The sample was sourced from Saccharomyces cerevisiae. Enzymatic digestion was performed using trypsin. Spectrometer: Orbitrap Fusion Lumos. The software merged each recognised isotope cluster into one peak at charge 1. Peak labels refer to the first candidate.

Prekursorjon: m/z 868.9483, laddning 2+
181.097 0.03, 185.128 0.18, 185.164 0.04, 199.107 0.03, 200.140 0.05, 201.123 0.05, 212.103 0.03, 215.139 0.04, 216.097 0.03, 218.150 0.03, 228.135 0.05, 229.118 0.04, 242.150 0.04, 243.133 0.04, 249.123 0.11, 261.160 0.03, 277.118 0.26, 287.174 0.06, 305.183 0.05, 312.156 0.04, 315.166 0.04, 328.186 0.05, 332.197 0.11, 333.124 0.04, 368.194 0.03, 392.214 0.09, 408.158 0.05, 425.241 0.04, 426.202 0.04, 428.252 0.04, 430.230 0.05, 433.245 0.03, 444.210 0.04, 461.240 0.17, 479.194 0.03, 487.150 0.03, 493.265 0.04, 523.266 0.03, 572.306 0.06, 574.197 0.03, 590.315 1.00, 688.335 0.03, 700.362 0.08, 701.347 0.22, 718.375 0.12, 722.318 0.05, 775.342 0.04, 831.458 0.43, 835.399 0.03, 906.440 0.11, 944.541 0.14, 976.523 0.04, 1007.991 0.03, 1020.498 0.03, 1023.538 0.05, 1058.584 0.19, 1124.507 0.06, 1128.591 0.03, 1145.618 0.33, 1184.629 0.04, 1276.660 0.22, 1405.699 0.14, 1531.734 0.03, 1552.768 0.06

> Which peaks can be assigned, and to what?
590.32 y6
831.46 y8
1145.62 y11
277.12 internal FE
701.35 y7-NH3
1276.66 y12
1058.58 y10
185.13 b2
461.24 b4
1405.70 y13
944.54 y9
718.38 y7
906.44 b8
332.20 b3
249.12 internal FE-CO
392.21 y4
700.36 y7-H2O
287.17 y3-H2O
572.31 y6-H2O
1552.77 y14
408.16 internal FEM
305.18 y3
228.14 internal NI
200.14 y2-H2O
201.12 y2-NH3
242.15 internal LQ
315.17 internal SNI
775.34 b7-H2O
493.27 y5
428.25 internal SNIL
444.21 internal PTSSA
333.12 internal MSN
1128.59 y11-NH3
199.11 internal PT
261.16 internal IF
181.10 internal PT-H2O
218.15 y2
433.25 a4

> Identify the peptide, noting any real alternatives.
AIFEMSNILQPTSSAK [very high]

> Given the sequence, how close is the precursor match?
The calculated m/z comes out at 868.9480, for an error of +0.3 ppm.